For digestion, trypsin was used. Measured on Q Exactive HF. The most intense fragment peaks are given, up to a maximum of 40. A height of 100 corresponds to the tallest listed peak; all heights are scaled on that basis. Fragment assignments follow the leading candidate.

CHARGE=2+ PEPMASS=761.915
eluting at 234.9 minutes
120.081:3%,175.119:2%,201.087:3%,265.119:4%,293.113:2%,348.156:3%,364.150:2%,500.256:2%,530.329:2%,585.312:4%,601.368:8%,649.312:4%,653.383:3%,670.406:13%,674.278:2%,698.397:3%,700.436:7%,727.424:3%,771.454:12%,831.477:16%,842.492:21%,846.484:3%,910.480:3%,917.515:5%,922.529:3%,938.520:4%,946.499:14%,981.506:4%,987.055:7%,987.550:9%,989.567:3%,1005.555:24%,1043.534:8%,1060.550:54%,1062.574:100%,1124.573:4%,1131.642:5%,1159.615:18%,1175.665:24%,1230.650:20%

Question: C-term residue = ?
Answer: Arginine (R)

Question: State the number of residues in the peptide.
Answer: 13 residues long.

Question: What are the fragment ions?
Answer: 175.119: y1+ +R; 670.406: y5+; 771.454: y6+ +T; 842.492: y7+ +A; 1005.555: y8+ +Y; 1062.574: y9+ +G; 1175.665: y10+ +L; 201.087: b2+ +EA; 348.156: b3+ +F; 653.383: y5-NH3+; 987.550: y8-H2O+; 500.256: b5-H2O+; 120.081: imm F

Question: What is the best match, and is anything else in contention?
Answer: EAFLGYATPLWVR (confidence 0.90)

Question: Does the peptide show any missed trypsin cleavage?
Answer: Zero missed sites.

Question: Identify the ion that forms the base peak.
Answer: Ion: y9+. m/z: 1062.574. Corresponds to the last 9 residues (GYATPLWVR), charge 1+.